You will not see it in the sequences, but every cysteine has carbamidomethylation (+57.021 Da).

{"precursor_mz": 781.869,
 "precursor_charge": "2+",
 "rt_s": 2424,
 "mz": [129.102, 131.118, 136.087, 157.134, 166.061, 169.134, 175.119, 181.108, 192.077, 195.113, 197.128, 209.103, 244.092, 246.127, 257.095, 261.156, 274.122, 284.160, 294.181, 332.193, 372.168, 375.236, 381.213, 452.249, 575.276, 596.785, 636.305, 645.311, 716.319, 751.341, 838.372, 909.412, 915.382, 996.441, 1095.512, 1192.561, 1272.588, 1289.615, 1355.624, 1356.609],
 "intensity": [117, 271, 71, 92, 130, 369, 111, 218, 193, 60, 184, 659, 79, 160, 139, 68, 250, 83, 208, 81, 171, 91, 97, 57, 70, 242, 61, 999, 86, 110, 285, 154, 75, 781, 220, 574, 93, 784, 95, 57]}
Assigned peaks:
int PV-CO 169.134
y1 175.119
int PP 195.113
int PV 197.128
a2 246.127
b2 274.122
int PVS 284.160
int PPV 294.181
y3 375.236
int PPVS 381.213
int PPVSA 452.249
y11++ 596.785
y12++ 645.311
y13-H2O++ 716.319
y6 751.341
y7 838.372
y8 909.412
y9 996.441
y10 1095.512
y11 1192.561
y12-NH3 1272.588
y12 1289.615
Plausible peptides: {"LCPPVSASCSEVTR": 0.99}
Monoisotopic mass: 1561.7229 Da | Backbone bonds with an ion: 9 of 13 | Organism: Homo sapiens | Neutral mass: 1561.723 Da | Order not shown by the fragments: L1-C2, C9-E11, V12-T13

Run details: organism=Homo sapiens. MS/MS fragmentation: HCD.